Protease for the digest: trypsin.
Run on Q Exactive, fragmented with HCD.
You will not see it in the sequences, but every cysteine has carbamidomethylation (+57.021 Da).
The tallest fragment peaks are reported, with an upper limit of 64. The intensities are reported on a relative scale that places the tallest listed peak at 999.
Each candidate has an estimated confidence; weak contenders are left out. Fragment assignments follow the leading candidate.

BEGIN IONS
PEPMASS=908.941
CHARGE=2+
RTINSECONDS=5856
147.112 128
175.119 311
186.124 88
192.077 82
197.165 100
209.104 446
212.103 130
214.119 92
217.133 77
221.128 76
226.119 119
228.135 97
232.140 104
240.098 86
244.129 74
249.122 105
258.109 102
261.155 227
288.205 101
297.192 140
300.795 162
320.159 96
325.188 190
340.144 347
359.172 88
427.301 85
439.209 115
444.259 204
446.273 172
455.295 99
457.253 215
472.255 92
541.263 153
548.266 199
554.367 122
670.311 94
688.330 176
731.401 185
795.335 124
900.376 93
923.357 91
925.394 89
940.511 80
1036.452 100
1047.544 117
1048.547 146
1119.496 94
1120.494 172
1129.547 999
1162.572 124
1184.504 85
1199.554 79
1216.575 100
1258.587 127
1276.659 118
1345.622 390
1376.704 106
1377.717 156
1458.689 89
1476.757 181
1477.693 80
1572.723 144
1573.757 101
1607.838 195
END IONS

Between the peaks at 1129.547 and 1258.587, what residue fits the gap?
They sit 129.040 apart, and that matches glutamate (E) (residue mass 129.043).

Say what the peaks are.
175.12: y1 +R | 446.27: y4 +TAV | 731.40: y7 +IGD | 1129.55: y11 | 1258.59: y12 +E | 1345.62: y13 +S | 1458.69: y14 +L | 359.17: b4 | 472.26: b5 +L | 688.33: b7 +SE | 1199.55: b12 | 670.31: b7-18 | 217.13: a2 | 444.26: a5 | 212.10: int PGG | 228.14: int GGL | 325.19: int PGGL | 541.26: int PGGLSE

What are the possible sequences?
FPGGLSEPGEDIGDTAVR
Certainty: 0.99
Competing matches: n/a
Further peaks fit a co-eluting peptide: KLNVVEQEKIDQLM[Oxidation]IEMDGTENK (3+), giving 147.11: y1 | 261.16: y2 | 455.30: b4 | 548.27: y5 | 554.37: b5 | 940.51: b8